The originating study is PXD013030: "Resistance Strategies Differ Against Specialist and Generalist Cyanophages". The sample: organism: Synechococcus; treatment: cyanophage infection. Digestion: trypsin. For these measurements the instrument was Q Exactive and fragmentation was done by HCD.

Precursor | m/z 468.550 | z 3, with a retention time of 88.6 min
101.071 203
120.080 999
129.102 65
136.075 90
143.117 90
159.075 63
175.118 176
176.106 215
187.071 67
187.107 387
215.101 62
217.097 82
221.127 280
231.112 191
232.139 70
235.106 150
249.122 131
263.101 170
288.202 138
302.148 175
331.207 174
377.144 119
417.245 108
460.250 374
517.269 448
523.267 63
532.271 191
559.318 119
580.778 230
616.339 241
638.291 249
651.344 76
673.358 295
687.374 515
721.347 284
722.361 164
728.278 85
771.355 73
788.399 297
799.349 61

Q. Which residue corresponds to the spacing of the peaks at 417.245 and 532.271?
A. The step is 115.026; aspartate (D) has residue mass 115.027 and matches it.

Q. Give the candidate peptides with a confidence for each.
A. (cam)-ADDREEVDELR, highly likely

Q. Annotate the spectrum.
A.
638.291 → y10^2
580.778 → y9^2
101.071 → a1
532.271 → y4
175.118 → y1
288.202 → y2
417.245 → y3
523.267 → y8^2

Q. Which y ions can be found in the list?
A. y1, y2, y3, y4, y8, y9 and y10.